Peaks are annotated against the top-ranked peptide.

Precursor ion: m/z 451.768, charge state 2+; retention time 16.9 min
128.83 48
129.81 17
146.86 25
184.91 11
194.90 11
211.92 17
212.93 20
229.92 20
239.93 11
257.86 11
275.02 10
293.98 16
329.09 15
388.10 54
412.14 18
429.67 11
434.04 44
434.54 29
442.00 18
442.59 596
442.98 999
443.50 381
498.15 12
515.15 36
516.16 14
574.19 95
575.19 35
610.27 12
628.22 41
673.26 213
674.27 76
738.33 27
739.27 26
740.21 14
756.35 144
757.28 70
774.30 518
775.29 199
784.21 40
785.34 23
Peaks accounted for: 146.86 is y1 +K, 275.02 is y2 +Q, 388.10 is y3 +L, 574.19 is y5 +GE, 673.26 is y6 +V, 774.30 is y7 +T, 229.92 is b2 +KT, 515.15 is b5 +VGE, 628.22 is b6 +L, 756.35 is b7 +Q, 738.33 is b7-H2O, 442.98 is prec-H2O++, 516.16 is b5 M+1, 575.19 is y5 M+1, 674.27 is y6 M+1, 775.29 is y7 M+1
Best match: KTVGELQK (very strong, 99%)
Modified residues: none
Molecular formula: C39H71N11O13
Share of listed intensity explained: 63%
Backbone bonds with an ion: 6 of 7
Order taken from the database: G4-E5

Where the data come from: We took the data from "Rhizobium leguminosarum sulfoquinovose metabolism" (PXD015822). The sample derives from Rhizobium cf. leguminosarum. Sample details: material: whole cell lysate; treatment: sulfoquinovose. The digestion used trypsin. Spectra were recorded on LTQ Orbitrap Elite using CID fragmentation. Expect fragment mass errors of up to 0.5 m/z.